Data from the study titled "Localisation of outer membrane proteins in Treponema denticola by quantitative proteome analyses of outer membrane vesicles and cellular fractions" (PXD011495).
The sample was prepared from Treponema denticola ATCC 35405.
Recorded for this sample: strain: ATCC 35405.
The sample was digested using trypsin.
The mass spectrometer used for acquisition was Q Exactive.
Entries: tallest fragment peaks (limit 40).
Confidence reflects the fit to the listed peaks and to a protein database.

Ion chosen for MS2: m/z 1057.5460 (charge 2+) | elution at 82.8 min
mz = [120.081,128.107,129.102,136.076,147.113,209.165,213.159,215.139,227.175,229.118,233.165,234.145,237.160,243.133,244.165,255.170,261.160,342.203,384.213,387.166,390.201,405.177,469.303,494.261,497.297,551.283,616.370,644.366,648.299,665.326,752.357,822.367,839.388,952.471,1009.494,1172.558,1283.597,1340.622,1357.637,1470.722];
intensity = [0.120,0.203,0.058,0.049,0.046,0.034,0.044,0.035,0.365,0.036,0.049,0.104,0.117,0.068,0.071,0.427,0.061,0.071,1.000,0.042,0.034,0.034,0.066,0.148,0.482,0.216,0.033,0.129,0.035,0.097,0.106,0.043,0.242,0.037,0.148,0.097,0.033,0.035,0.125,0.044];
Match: [Acetyl]-IVELFLGQYGISSNGPYSK [0.90]
Theoretical neutral mass: 2113.0732 Da | Backbone bonds with an ion: 15 of 18 | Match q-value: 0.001 | From protein: Peptide ABC transporter, peptide-binding protein OppA (oppA, Q73NT1) | Neutral mass: 2113.077 Da
Fragment assignments:
- y1, 147.113
- y2, 234.145
- y4, 494.261
- y5, 551.283
- y6, 665.326
- y7, 752.357
- y8, 839.388
- y9, 952.471
- y10, 1009.494
- y11, 1172.558
- y13, 1357.637
- y14, 1470.722
- b2, 255.170
- b3, 384.213
- b4, 497.297
- b5, 644.366
- y1-H2O, 129.102
- y6-NH3, 648.299
- y8-NH3, 822.367
- y12-NH3, 1283.597
- y13-NH3, 1340.622
- b2-H2O, 237.160
- a1, 128.107
- a2, 227.175
- a4, 469.303
- a5, 616.370
- int. EL-CO, 215.139
- int. VE, 229.118
- int. LF-CO, 233.165
- int. EL, 243.133
- int. LF, 261.160
- int. VEL, 342.203
- int. ELF, 390.201
- int. GPYS, 405.177
- immonium F, 120.081
- immonium Y, 136.076